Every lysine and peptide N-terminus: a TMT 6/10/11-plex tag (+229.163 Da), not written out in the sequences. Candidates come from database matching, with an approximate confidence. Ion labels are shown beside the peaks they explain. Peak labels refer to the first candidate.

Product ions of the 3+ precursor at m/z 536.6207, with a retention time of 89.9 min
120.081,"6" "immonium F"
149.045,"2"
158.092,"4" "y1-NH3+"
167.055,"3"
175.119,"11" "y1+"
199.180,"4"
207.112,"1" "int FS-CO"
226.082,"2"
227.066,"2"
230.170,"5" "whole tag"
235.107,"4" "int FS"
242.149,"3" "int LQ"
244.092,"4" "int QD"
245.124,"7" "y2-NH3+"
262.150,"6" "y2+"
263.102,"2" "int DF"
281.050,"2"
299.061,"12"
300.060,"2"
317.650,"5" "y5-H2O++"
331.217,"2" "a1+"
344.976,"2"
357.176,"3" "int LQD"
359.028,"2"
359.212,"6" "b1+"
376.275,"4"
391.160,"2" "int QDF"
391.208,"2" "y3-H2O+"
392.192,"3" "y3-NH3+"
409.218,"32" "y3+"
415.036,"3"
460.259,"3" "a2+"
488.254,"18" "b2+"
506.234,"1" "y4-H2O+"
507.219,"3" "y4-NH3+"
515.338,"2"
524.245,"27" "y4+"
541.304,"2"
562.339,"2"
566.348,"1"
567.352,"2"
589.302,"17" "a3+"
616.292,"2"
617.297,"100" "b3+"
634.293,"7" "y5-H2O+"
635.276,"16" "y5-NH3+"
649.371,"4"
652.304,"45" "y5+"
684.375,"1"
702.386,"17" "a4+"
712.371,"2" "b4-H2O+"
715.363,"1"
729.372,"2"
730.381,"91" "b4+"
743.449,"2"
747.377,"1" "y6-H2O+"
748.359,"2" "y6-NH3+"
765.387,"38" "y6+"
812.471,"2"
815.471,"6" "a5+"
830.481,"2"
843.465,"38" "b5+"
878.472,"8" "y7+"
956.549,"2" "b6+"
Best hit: EEELLLQDFSR (confidence 99%)
Modifications: only the fixed ones
Theoretical neutral mass: 1606.8405 Da
Intensity explained: 90%
Bond coverage: 10 of 10
Source protein: Translocon-associated protein subunit gamma (CK01296, Q9VL69)
Observed mass: 1606.840 Da
Order taken from the database: none

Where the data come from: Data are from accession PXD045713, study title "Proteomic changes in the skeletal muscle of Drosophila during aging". Taxon: Drosophila melanogaster. The digesting enzyme was trypsin. These are HCD spectra acquired on Orbitrap Fusion.